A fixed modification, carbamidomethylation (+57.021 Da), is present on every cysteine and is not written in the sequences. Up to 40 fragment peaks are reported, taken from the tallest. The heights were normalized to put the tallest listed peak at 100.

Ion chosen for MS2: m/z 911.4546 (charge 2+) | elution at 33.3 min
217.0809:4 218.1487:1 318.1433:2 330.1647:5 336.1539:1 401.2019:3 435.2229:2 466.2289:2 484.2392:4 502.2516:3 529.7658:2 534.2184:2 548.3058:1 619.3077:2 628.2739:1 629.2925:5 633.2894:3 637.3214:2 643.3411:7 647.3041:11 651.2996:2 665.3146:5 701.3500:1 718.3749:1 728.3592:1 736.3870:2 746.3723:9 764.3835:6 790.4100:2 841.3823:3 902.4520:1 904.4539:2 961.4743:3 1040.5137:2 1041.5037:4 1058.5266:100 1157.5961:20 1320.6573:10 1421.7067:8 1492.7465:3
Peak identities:
217.0809	b_2
218.1487	y_2
318.1433	internal ATY-H2O
330.1647	b_3
336.1539	internal ATY
401.2019	b_4
435.2229	internal ATYV
484.2392	b_5-H2O
502.2516	b_5
529.7658	y_10++
628.2739	internal PGNFPD
637.3214	a_6
643.3411	y_6
647.3041	b_6-H2O
665.3146	b_6
736.3870	a_7
746.3723	b_7-H2O
764.3835	b_7
790.4100	y_7
902.4520	precursor-H2O++
904.4539	y_8
961.4743	y_9
1040.5137	y_10-H2O
1041.5037	y_10-NH3
1058.5266	y_10
1157.5961	y_11
1320.6573	y_12
1421.7067	y_13
1492.7465	y_14
Call: SQ[Deamidated]IATYVPGNFPDNVAK, 0.98
Mods: deamidation on Q2
Intensity explained: 91%
Cleavages seen: 11 of 16
Protein: Bacterial extracellular solute-binding protein (FEAC_02050, A0A0D8FX36)
Protein positions: 145-161
Order taken from the database: S1-Q2, P12-V15, A16-K17

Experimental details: The sample under study is from Ferrimicrobium acidiphilum DSM 19497. Recorded for this sample: strain: DSM 19497; material: cells. The peptides result from digestion with trypsin. Tandem mass spectra were obtained on Orbitrap Fusion by means of HCD fragmentation.